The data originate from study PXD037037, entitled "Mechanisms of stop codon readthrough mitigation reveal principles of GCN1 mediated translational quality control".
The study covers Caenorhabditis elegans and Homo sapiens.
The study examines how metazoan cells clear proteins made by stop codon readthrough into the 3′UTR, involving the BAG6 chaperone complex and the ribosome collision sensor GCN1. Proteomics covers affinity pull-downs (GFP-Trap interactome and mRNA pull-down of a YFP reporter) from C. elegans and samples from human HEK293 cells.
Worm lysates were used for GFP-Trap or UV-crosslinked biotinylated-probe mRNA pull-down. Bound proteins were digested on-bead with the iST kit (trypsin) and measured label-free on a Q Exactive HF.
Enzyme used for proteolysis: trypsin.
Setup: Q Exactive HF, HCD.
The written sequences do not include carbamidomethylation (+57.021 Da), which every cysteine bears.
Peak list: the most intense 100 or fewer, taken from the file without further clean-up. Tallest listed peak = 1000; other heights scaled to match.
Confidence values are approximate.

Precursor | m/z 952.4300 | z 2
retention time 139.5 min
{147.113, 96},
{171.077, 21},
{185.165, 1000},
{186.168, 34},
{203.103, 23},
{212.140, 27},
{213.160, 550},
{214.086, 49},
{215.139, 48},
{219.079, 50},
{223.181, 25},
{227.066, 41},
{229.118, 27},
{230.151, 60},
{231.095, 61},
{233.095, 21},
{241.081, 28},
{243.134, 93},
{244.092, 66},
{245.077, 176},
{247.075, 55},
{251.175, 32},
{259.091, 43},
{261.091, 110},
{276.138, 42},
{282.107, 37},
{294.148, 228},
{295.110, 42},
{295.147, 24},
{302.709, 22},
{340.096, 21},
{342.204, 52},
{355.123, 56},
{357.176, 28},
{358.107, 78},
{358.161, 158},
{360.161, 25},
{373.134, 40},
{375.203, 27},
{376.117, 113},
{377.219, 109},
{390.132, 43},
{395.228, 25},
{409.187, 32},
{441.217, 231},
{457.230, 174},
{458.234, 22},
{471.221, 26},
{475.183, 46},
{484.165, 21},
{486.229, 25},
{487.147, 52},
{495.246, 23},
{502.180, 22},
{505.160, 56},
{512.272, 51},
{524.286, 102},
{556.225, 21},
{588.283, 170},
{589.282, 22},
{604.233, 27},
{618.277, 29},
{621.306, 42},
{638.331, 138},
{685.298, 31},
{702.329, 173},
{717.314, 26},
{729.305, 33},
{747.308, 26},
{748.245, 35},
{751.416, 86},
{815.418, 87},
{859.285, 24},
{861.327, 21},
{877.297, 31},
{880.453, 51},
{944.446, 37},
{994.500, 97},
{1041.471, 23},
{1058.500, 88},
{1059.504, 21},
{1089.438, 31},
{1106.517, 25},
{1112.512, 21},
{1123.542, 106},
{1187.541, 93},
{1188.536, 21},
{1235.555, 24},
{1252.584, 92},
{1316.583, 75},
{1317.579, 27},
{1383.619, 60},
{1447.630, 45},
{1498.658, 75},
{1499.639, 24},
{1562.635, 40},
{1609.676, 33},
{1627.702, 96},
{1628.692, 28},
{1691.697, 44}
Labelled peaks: 147.113 y1+, 294.148 y2+, 441.217 y3+, 588.283 y4+, 702.329 y5+, 815.418 y6+, 1058.500 y8+, 1187.541 y9+, 1447.630 y11+, 1691.697 y13+, 213.160 b2+, 342.204 b3+, 457.230 b4+, 717.314 b6+, 1089.438 b9+, 230.151 y2-CH4SO+, 276.138 y2-H2O+, 377.219 y3-CH4SO+, 524.286 y4-CH4SO+, 638.331 y5-CH4SO+, 685.298 y5-NH3+, 751.416 y6-CH4SO+, 880.453 y7-CH4SO+, 994.500 y8-CH4SO+, 1041.471 y8-NH3+, 1123.542 y9-CH4SO+, 1252.584 y10-CH4SO+, 1383.619 y11-CH4SO+, 1498.658 y12-CH4SO+, 1627.702 y13-CH4SO+, 185.165 a2+, 215.139 IE-CO internal, 219.079 DM-CO internal, 227.066 ED-H2O internal, 233.095 ME-CO internal, 241.081 EE-H2O internal, 243.134 IE internal, 244.092 EN internal, 245.077 ED internal, 247.075 DM internal, 259.091 EE internal, 261.091 ME internal, 295.110 FM[Oxidation] internal, 355.123 EEN-H2O internal, 357.176 NEL internal, 358.107 EDM-H2O internal, 358.161 IED internal, 373.134 EEN internal, 375.203 LNF internal, 376.117 EDM internal, 390.132 MEE internal, 409.187 NFF internal, 471.221 NELN internal, 502.180 EENE internal, 505.160 EDME internal, 556.225 NFFM[Oxidation] internal, 186.168 a2+ iso1, 458.234 b4+ iso1, 589.282 y4+ iso1, 1059.504 y8+ iso1, 1188.536 y9+ iso1, 1628.692 y13-CH4SO+ iso1
Candidate: VIEDMEENELNFFM[Oxidation]K [very high]
Modified residues: oxidation on M14 | Elemental formula: C83H126N18O29S2 | Calculated monoisotopic mass: 1902.8380 Da | Mass error: +3.9 ppm | Explained intensity: 83% | Bonds covered: 11 of 14 | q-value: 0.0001 | Protein match: NADH dehydrogenase [ubiquinone] 1 beta subcomplex subunit 10 (ndub-10, Q93831) | Residues: 131-145 | Precursor neutral mass: 1902.845 Da | Order not shown by the fragments: V1-I2, M5-E6, N8-E9